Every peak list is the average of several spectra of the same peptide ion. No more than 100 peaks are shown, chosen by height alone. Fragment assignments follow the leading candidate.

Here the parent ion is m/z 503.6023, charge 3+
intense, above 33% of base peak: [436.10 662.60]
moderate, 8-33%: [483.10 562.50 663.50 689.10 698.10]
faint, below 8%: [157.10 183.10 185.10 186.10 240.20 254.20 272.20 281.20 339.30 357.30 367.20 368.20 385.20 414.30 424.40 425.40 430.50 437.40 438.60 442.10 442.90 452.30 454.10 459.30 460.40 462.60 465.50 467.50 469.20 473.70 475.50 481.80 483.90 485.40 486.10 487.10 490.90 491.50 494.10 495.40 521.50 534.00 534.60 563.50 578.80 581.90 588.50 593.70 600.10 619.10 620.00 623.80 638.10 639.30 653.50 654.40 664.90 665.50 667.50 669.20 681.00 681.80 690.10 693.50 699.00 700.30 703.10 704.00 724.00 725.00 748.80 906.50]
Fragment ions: 483.10 is y9^2, 562.50 is y11^2 +GC, 662.60 is y13^2 +SL, 698.10 is y14^2 +A, 185.10 is b2 +LA
Ranked matches:
1. LASLGCSACLSLKSR, 0.99
Modified residues: none | Molecular formula: C62H113N19O20S2 | Matched intensity: 50% | Bonds covered: 4 of 14 | Order not fixed by the main ion series: S3-L4, G5-C6, S7-R15

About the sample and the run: The sample comes from Gallus gallus. Acquired with CID fragmentation. MS2 resolution: low (0.5 m/z tolerance).